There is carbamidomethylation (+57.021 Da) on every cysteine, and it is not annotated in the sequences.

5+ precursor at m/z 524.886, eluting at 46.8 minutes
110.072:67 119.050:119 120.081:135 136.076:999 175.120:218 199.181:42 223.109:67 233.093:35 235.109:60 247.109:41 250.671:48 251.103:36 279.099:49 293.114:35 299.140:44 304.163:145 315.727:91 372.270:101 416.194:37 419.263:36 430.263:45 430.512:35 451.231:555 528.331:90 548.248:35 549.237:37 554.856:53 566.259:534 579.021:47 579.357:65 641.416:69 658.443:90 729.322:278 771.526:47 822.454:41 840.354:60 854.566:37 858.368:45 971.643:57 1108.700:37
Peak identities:
y1 175.12
y2 304.16
y3 451.23
y4 566.26
y5 729.32
y6 858.37
b5 658.44
b6 771.53
b8 971.64
b9 1108.70
b9++ 554.86
y4-H2O 548.25
y4-NH3 549.24
y6-H2O 840.35
b4-NH3 528.33
b5-NH3 641.42
b7-H2O 854.57
internal-SY-CO 223.11
internal-SY-H2O 233.09
internal-SY 251.10
internal-YD 279.10
internal-YE 293.11
imm(H) 110.07
imm(F) 120.08
imm(Y) 136.08
Likeliest peptide: KRLFLLTVHKLSYYEYDFER (0.99)
Molecular formula: C125H186N30O32; Theoretical neutral mass: 2619.3849 Da; Explained intensity: 82%; Source protein: Tyrosine-protein kinase BTK (BTK, Q06187); Protein's organism: Homo sapiens; Neutral mass: 2619.394 Da; Order not fixed by the main ion series: K1-L5, T7-V8, K10-Y14

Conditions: The biological source of the sample is Homo sapiens. Digestion protease: trypsin. These are HCD spectra.